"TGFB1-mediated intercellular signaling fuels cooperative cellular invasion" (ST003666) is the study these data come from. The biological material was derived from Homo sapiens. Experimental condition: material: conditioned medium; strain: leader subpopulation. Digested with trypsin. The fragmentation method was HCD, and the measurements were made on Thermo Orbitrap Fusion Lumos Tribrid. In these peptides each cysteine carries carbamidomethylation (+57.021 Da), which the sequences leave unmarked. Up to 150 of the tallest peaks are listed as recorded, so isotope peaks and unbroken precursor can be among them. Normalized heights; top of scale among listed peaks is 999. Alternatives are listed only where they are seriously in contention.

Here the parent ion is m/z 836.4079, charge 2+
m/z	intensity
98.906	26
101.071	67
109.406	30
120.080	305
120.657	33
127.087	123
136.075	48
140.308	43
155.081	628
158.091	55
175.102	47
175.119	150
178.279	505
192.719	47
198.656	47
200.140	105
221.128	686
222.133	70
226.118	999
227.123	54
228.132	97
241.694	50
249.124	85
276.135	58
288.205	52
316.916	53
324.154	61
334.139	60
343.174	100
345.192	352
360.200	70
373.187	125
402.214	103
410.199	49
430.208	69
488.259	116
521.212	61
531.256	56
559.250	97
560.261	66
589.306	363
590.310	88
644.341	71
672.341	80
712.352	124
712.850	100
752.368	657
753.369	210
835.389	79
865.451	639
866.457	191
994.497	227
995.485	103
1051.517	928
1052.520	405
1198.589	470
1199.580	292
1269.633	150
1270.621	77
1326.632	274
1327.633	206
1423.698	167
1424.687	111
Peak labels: 101.071 = Imm-Q, 120.080 = Imm-F, 127.087 = internal PG-28, 136.075 = Imm-Y, 155.081 = internal PG, 158.091 = y(1)-17, 175.119 = y(1), 221.128 = a(2), 222.133 = a(2) 13C, 226.118 = internal PGA, 227.123 = internal PGA 13C, 249.124 = b(2), 276.135 = internal GAF, 334.139 = internal FGE, 343.174 = y(3)-17, 360.200 = y(3), 373.187 = internal FPGA, 430.208 = internal PGAFG, 488.259 = y(4), 559.250 = internal PGAFGE, 589.306 = y(5), 590.310 = y(5) 13C, 712.352 = y(13)^2, 712.850 = y(13)^2 13C, 752.368 = y(6), 753.369 = y(6) 13C, 865.451 = y(7), 866.457 = y(7) 13C, 994.497 = y(8), 1051.517 = y(9), 1052.520 = y(9) 13C, 1198.589 = y(10), 1269.633 = y(11), 1326.632 = y(12), 1327.633 = y(12) 13C, 1423.698 = y(13)
Suggested sequence: TFPGAFGELYTQNAR
ID confidence: almost certain
Modified residues: none; Molecular formula: C76H110N20O23; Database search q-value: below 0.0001; Measured neutral mass: 1670.801 Da; Specificity: one end was not made by the enzyme; Stretches of unproven order: T1-F2, N13-A14